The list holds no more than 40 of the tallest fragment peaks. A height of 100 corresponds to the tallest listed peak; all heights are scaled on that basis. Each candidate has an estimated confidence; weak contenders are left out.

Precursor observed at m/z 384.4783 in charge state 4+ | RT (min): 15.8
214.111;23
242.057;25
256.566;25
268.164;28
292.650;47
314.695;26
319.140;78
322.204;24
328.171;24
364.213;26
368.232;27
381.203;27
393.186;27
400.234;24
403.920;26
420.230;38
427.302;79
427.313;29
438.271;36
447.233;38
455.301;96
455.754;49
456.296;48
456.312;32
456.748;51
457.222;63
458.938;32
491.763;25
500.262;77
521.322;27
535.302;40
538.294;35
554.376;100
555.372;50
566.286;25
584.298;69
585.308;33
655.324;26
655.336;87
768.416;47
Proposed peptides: {"KVVAGVAAALAHKYH": 0.99}
Modified residues: none
Cleavages seen: 9 of 14
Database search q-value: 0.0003
Precursor neutral mass: 1533.884 Da
Order not shown by the fragments: K1-G5, Y14-H15
Matched peaks:
214.111;23 <unknown>
242.057;25 <unknown>
256.566;25 <unknown>
268.164;28 <unknown>
292.650;47 <y4++>
314.695;26 <unknown>
319.140;78 <y2+>
322.204;24 <unknown>
328.171;24 <y5++>
364.213;26 <unknown>
368.232;27 <unknown>
381.203;27 <unknown>
393.186;27 <unknown>
400.234;24 <unknown>
403.920;26 <unknown>
420.230;38 <y7++>
427.302;79 <unknown>
427.313;29 <unknown>
438.271;36 <b5-NH3+>
447.233;38 <y3+>
455.301;96 <b5+>
455.754;49 <y8++>
456.296;48 <unknown>
456.312;32 <unknown>
456.748;51 <unknown>
457.222;63 <unknown>
458.938;32 <unknown>
491.763;25 <unknown>
500.262;77 <internal AHKY>
521.322;27 <unknown>
535.302;40 <unknown>
538.294;35 <unknown>
554.376;100 <b6+>
555.372;50 <unknown>
566.286;25 <y4-H2O+>
584.298;69 <y4+>
585.308;33 <unknown>
655.324;26 <unknown>
655.336;87 <y5+>
768.416;47 <y6+>

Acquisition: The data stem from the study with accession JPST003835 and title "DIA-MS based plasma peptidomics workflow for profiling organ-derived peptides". The sample analysed here came from Mus musculus. Recorded for this sample: material: muscle; extract: endogenous peptide extract. Peptides analyzed as is, no protease digest. These spectra were measured on timsTOF HT.